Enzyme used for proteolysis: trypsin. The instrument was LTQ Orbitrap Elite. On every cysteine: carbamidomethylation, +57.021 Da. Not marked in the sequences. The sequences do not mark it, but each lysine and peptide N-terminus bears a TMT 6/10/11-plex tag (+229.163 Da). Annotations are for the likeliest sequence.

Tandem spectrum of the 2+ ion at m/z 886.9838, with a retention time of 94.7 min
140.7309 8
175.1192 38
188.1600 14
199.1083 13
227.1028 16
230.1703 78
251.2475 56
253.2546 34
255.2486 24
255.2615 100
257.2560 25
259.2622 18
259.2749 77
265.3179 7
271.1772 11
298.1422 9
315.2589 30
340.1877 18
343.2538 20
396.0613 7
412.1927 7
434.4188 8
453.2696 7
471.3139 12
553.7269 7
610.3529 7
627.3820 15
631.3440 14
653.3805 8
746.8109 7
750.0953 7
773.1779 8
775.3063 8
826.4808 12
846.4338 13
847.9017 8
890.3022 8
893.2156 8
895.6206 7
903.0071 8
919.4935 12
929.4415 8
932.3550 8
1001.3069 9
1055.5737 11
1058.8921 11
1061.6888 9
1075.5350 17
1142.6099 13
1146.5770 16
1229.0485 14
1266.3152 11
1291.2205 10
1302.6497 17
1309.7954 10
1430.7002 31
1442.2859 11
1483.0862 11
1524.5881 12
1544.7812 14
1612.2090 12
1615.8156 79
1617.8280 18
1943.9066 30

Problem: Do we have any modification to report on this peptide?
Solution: Negative.

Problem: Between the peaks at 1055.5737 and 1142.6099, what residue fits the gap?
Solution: Here the gap is 87.0362, a match for serine (S) with its residue mass of 87.0320.

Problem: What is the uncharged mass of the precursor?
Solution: That works out to 1771.953 Da: (m/z − 1.00728) × 2.

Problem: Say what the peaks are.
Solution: y1 175.1192; y5 627.3820; y8 826.4808; y10 1055.5737; y11 1142.6099; y12 1302.6497; y13 1430.7002; b1 343.2538; b2 471.3139; b3 631.3440; b5 846.4338; b8 1075.5350; b9 1146.5770; y2-17 271.1772; y5-17 610.3529; a1 315.2589; int(APE) 298.1422; int(PEI) 340.1877; int(PEII) 453.2696; intact tag 230.1703

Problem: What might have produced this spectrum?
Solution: IQCSQTGAAPEIIR (99%)

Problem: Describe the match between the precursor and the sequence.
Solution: +4.3 ppm, based on a calculated m/z of 886.9800.

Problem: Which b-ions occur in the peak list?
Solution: b1, b2, b3, b5, b8 and b9.

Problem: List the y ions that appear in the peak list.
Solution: y1, y5, y8, y10, y11, y12 and y13.

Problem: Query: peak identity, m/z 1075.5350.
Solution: The peak at m/z 1075.5350 is assigned to b8, which represents the first 8 residues (IQCSQTGA), charge 1+.